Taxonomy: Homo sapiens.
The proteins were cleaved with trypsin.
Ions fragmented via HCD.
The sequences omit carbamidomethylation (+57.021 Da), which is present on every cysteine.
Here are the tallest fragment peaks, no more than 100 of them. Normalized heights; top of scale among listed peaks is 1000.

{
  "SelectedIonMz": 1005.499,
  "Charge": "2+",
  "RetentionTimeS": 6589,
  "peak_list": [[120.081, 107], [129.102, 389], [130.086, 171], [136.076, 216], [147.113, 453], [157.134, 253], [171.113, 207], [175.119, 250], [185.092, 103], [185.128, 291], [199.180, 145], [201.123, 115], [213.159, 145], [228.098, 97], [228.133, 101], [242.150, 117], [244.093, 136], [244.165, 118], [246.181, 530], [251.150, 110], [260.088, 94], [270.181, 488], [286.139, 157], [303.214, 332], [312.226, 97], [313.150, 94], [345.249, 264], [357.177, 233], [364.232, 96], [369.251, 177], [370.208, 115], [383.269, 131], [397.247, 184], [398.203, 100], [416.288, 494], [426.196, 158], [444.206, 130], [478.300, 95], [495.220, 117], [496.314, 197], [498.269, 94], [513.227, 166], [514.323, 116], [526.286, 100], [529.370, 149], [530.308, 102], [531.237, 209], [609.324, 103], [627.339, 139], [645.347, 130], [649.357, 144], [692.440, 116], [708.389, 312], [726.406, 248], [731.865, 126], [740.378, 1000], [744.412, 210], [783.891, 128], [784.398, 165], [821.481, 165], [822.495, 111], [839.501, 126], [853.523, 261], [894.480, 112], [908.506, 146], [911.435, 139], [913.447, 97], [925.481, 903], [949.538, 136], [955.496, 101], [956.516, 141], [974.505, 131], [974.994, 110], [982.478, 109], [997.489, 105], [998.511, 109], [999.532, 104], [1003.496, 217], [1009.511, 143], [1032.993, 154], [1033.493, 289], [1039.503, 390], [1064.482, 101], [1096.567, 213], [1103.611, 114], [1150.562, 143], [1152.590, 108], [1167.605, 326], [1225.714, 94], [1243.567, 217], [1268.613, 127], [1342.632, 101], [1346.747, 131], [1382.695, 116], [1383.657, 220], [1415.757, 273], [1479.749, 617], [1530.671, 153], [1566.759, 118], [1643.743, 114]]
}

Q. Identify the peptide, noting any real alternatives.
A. ALGDSSPSQAM(ox)QEYIAVVK
Reliability: almost certain, 99%

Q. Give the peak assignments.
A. y13++ at 740.378; y13 at 1479.749; y2 at 246.181; y4 at 416.288; y1 at 147.113; y1-H2O at 129.102; y10 at 1167.605; b2 at 185.128; y13-CH4SO at 1415.757; y3 at 345.249; a2 at 157.134; b4 at 357.177; imm. Y at 136.076; y9 at 1096.567; b6 at 531.237; y1-NH3 at 130.086; b6-H2O at 513.227; y7 at 821.481; y14++ iso1 at 784.398; b5-H2O at 426.196; int LGD at 286.139; y5 at 529.370; y10-NH3 at 1150.562; y8 at 949.538; b5 at 444.206; y14++ at 783.891; y13-NH3++ at 731.865; y14 at 1566.759; b3 at 242.150; y6 at 692.440; y12 at 1382.695; y10-CH4SO at 1103.611; y17++ at 913.447; int PSQ at 313.150; int GDS at 260.088
Probable second peptide in the scan: VAVVLM(ox)DTQGAFDSQSTVK [z=2] - b2 at 171.113; b3 at 270.181; b4 at 369.251; y9 at 982.478; y10 at 1039.503; y12 at 1268.613; y14 at 1530.671